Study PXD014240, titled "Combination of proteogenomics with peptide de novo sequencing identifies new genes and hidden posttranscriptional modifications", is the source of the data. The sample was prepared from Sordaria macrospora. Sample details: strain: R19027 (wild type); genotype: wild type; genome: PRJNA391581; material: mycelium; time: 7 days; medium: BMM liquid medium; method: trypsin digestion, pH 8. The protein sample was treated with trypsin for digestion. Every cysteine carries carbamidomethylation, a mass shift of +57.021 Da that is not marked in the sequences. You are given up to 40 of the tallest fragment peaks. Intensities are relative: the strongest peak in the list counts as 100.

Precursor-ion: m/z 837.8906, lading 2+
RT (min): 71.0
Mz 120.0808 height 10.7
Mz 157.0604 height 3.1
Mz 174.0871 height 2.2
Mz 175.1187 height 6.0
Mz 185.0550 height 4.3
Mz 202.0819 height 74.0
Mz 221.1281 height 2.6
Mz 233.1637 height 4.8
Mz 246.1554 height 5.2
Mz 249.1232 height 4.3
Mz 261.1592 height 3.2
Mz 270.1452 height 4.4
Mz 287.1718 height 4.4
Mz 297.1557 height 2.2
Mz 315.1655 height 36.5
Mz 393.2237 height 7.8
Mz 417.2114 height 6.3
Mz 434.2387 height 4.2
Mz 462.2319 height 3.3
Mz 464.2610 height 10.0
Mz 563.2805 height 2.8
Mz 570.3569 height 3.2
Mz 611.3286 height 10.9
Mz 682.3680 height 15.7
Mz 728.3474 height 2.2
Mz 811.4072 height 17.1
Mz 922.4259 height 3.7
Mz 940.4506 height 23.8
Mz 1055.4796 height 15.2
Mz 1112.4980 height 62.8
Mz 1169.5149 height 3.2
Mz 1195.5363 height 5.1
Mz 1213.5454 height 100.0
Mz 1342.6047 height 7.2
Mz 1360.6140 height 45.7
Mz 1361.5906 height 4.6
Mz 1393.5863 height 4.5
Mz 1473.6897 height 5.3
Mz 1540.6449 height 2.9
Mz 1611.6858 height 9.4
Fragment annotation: 175.12: y1; 246.16: y2; 393.22: y3; 464.26: y4; 611.33: y5; 682.37: y6; 811.41: y7; 940.45: y8; 1055.48: y9; 1112.50: y10; 1213.55: y11; 1360.61: y12; 1473.69: y13; 202.08: b2; 315.17: b3; 462.23: b4; 563.28: b5; 1195.54: y11-H2O; 1342.60: y12-H2O; 728.35: y13-H2O++; 185.06: b2-NH3; 297.16: b3-H2O; 174.09: a2; 287.17: a3; 434.24: a4; 221.13: int FT-CO; 233.16: int LF-CO; 249.12: int FT; 261.16: int LF; 120.08: imm. F
Interpretation: SNLFTGDEEAFAFAR
Probability: 99%
Lower-ranked matches: -
PTMs: none
Calculated monoisotopic mass: 1673.7686 Da
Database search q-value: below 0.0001
Observed mass: 1673.767 Da